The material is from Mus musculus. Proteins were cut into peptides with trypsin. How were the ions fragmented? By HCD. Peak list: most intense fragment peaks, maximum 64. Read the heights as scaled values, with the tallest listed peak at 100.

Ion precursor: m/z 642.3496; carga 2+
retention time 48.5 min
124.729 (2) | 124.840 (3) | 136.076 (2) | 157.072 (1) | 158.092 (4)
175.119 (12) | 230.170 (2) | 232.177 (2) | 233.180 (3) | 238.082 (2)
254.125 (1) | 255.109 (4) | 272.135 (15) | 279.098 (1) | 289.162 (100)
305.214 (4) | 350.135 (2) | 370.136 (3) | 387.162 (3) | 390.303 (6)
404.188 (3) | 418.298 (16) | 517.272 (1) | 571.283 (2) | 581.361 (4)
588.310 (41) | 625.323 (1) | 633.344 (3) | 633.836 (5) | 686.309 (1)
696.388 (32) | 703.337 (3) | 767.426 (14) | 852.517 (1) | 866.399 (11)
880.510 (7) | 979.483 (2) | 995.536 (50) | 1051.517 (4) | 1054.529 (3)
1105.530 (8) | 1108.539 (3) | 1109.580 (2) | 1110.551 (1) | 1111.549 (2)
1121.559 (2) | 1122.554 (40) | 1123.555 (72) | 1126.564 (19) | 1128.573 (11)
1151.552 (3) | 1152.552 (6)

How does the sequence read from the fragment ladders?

Precursor: m/z 642.3496; charge: 2+; neutral mass: 1282.685 Da.

From a start of water plus a proton (19.018), the y ions read from the C-terminal end:
y1 175.119: +156.101 = R
y2 289.162: +114.043 = N
y3 404.188: +115.026 = D
y4 517.272: +113.084 = L/I
y5 588.310: +71.038 = A
y6 703.337: +115.027 = D
y7 866.399: +163.062 = Y
MH+ minus the last y ion: 417.29 = L/I with the terminal +304.21

The b ions, taken from the N-terminus, build up from a proton (1.007):
b1 418.298: +417.291 = L/I with the terminal +304.21
b2 581.361: +163.063 = Y
b3 696.388: +115.027 = D
b4 767.426: +71.038 = A
b5 880.510: +113.084 = L/I
b6 995.536: +115.026 = D
b7 1109.580: +114.044 = N
Delta mass, final b ion to full peptide (MH+ minus water): 156.10 = R

It matches (tmtpro)-IYDALDNR, which is 1282.684 Da by calculation. Telling L from I takes more than these masses.

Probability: 0.99
Peak annotations:
ion	m/z
y_1	175.119
y_2	289.162
y_3	404.188
y_4	517.272
y_5	588.310
y_6	703.337
y_7	866.399
b_1	418.298
b_2	581.361
b_3	696.388
b_4	767.426
b_5	880.510
b_6	995.536
b_7	1109.580
y_1-NH3	158.092
y_2-NH3	272.135
y_3-NH3	387.162
y_5-NH3	571.283
y_6-NH3	686.309
a_1	390.303
a_5	852.517
prec-H2O(2+)	633.344
prec-NH3(2+)	633.836
internal-YD	279.098
internal-YDA	350.135
immonium Y	136.076
intact tag	305.214